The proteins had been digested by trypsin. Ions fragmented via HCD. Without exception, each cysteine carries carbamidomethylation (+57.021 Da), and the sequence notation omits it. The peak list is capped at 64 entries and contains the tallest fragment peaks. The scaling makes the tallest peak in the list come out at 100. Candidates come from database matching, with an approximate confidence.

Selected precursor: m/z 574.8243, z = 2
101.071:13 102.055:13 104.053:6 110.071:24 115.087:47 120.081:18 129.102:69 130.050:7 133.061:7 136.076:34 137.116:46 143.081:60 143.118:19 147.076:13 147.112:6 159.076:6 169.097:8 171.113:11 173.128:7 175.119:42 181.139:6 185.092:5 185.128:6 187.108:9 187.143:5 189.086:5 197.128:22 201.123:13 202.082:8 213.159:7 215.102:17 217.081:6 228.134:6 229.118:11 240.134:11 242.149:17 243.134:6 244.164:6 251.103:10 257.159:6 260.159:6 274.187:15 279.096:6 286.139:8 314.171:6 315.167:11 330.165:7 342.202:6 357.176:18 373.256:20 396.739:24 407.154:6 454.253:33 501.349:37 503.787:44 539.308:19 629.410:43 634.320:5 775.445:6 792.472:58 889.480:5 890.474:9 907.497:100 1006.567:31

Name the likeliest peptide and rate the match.
AAVDYQKVVR - 99%

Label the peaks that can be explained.
101.071 = immonium Q; 115.087 = a2; 136.076 = immonium Y; 143.081 = b2; 143.118 = AV-CO internal; 171.113 = AV internal; 175.119 = y1; 187.108 = VD-CO internal; 215.102 = VD internal; 242.149 = b3; 251.103 = DY-CO internal; 257.159 = y2-NH3; 274.187 = y2; 279.096 = DY internal; 286.139 = AVD internal; 357.176 = b4; 373.256 = y3; 396.739 = y6++; 407.154 = DYQ internal; 454.253 = y7++; 501.349 = y4; 503.787 = y8++; 539.308 = y9++; 629.410 = y5; 775.445 = y6-NH3; 792.472 = y6; 889.480 = y7-H2O; 890.474 = y7-NH3; 907.497 = y7; 1006.567 = y8